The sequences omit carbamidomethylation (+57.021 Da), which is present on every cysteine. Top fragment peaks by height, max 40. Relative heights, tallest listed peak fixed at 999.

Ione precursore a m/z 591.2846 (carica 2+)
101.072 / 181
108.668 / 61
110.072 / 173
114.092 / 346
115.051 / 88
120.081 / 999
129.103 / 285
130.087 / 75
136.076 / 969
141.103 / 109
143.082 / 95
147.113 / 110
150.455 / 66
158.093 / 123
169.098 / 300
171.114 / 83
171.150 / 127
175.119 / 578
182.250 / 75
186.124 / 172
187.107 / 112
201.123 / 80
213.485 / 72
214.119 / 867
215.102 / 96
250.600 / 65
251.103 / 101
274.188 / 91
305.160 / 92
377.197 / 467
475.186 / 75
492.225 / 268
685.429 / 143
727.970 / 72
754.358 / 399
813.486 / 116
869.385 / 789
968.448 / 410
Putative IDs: {"GGVVDYVDAMR": "99%"}
Modifications: none
Elemental formula: C50H80N14O17S
Calculated monoisotopic mass: 1180.5547 Da
Mass error: -0.0 ppm
Matched intensity: 57%
Cleavages seen: 7 of 10
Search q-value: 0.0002
Protein's organism: Cupriavidus necator
Neutral mass: 1180.555 Da
Stretches of unproven order: Y6-V7, A9-M10
Assigned peaks: 175.119 y1, 377.197 y3, 492.225 y4, 754.358 y6, 869.385 y7, 968.448 y8, 115.051 b2, 214.119 b3, 158.093 y1-NH3, 186.124 a3, 187.107 internal VD-CO, 215.102 internal VD, 136.076 immonium Y

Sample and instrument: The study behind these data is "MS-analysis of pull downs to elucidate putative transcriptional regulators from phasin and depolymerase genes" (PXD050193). Biological source: Cupriavidus necator H16. The proteins underwent trypsin digestion. The spectra were recorded on Q Exactive HF. These are deconvoluted peaks, so an ion of higher charge, the precursor included, can appear at its 1+ m/z.